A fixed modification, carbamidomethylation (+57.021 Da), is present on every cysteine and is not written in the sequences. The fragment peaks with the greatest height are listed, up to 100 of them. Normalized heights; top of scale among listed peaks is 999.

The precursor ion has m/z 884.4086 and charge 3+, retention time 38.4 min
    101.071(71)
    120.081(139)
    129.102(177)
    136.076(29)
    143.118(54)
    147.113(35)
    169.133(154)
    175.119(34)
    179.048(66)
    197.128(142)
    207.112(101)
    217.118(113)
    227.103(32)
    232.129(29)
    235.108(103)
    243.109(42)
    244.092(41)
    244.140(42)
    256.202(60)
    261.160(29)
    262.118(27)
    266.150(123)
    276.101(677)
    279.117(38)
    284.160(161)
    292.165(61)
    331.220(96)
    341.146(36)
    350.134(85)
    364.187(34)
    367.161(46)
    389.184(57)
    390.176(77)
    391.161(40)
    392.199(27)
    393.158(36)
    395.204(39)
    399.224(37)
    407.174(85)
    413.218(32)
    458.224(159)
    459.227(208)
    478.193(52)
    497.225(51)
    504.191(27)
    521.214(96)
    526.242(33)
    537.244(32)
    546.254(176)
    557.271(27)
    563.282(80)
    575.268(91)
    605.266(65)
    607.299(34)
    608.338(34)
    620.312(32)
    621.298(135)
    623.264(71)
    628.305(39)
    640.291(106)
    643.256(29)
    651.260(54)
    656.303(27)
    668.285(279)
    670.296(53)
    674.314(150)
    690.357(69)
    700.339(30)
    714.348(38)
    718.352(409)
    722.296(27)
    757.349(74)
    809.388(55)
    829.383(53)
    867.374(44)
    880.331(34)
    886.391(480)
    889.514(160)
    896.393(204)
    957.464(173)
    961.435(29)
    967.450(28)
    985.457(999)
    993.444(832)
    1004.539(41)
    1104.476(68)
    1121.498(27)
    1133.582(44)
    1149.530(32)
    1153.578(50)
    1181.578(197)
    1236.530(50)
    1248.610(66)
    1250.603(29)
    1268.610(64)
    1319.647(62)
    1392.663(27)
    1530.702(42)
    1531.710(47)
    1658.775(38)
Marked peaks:
m/z 985.457: b9
m/z 993.444: y9
m/z 276.101: y2
m/z 886.391: b8
m/z 896.393: y8
m/z 1181.578: b11
m/z 546.254: internal PVSFD
m/z 957.464: a9
m/z 284.160: internal PVS
m/z 169.133: internal VP-CO
m/z 674.314: internal PVSFDQ
m/z 197.128: internal VP
m/z 120.081: Imm-F
m/z 621.298: internal PEGSHL
m/z 266.150: internal PVS-H2O
m/z 235.108: internal SF
m/z 207.112: internal SF-CO
m/z 350.134: internal SFD
m/z 757.349: b7
m/z 101.071: Imm-Q
m/z 1104.476: y10-NH3
m/z 179.048: y1
m/z 605.266: internal PPEGSH
m/z 1268.610: b12
m/z 389.184: y3
m/z 670.296: y6
m/z 478.193: internal SFDQ
m/z 497.225: y9^2+
m/z 1153.578: a11
m/z 1236.530: y11
m/z 1531.710: b14 isotope
m/z 244.140: b2
m/z 1530.702: b14
m/z 244.092: internal DQ
m/z 391.161: internal FDQ
m/z 395.204: internal GSHL
m/z 628.305: b6
m/z 1658.775: b15
m/z 341.146: internal DQP
m/z 526.242: y4
m/z 227.103: internal PE
m/z 1250.603: b12-H2O
m/z 643.256: internal PSEAEE
m/z 967.450: b9-H2O
m/z 557.271: b5
m/z 1121.498: y10
Best candidate: SRPSEAEEVPVSFDQPPEGSHLPC
Conf.: near certain
Molecular formula: C113H171N31O41S; Monoisotopic mass: 2650.1969 Da; Error: +2.6 ppm; Matched intensity: 63%; Protein: CapZ-interacting protein (RCSD1, Q6JBY9); Order taken from the database: S1-R2, P3-E5, P10-V11, P17-E18, G19-S20

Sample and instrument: The sample under study is from Homo sapiens. The data were collected using HCD fragmentation.